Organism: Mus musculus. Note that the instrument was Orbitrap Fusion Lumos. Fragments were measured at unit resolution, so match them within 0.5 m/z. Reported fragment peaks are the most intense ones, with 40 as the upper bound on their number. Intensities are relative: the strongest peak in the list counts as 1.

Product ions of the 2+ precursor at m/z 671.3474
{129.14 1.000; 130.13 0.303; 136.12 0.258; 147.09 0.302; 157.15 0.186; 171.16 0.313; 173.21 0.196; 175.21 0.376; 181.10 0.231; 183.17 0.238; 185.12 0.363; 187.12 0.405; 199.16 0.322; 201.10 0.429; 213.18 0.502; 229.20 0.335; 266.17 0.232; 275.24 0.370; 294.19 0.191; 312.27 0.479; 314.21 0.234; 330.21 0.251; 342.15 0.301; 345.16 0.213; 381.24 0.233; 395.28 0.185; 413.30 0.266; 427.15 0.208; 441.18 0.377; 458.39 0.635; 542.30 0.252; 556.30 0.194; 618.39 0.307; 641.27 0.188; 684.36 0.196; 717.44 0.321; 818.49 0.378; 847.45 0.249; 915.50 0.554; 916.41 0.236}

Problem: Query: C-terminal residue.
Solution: Lysine, K.

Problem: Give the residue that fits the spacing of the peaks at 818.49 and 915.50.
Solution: A difference of 97.01 is observed; it matches proline (P), residue mass 97.05.

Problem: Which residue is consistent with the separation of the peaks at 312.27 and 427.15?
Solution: The peaks are 114.88 apart, matching aspartate (D) with residue mass 115.03.

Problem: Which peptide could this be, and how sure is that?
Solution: (-17.03)-QSLDPTVDEVKK
Posterior probability: 99%

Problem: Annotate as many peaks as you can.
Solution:
129.14,y1-H2O
147.09,y1
171.16,a2
181.10,b2-H2O
199.16,b2
275.24,y2
294.19,b3-H2O
312.27,b3
427.15,b4
458.39,y8++
618.39,y5
717.44,y6
818.49,y7
915.50,y8
916.41,y8 13C

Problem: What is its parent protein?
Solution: Regulatory-associated protein of mTOR (Rptor, Q8K4Q0), residues 121 to 132.

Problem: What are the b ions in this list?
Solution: b2, b3 and b4.